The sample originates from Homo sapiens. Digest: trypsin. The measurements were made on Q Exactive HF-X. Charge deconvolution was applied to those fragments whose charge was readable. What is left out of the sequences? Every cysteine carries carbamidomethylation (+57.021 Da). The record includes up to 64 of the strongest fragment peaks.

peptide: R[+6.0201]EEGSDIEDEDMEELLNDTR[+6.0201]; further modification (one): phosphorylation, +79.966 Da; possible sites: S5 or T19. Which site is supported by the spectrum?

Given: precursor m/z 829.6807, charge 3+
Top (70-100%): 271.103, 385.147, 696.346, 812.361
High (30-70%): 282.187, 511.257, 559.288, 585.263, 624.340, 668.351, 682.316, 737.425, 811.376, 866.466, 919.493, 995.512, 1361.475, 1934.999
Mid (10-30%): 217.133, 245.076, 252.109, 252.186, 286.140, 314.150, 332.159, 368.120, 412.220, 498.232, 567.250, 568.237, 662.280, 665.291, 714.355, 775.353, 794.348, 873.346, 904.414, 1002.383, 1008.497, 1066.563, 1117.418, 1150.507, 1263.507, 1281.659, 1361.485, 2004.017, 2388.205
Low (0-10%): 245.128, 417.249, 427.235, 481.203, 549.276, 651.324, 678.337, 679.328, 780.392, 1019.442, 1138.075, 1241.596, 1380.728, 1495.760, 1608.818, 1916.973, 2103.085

y2 at 282.187, y5 at 624.340 and y7 at 866.466 will fit S5 but will not fit T19. The site is S5, and the peptide is written R[+6.0201]EEGS[+79.9663]DIEDEDMEELLNDTR[+6.0201].

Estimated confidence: 99%
Peaks accounted for: 282.19 = y2; 511.26 = y4; 624.34 = y5; 662.28 = b6-98; 737.43 = y6; 866.47 = y7; 873.35 = b7; 904.41 = b8-98; 995.51 = y8; 1002.38 = b8; 1019.44 = b9-98; 1117.42 = b9; 1263.51 = b11-98; 1361.49 = b11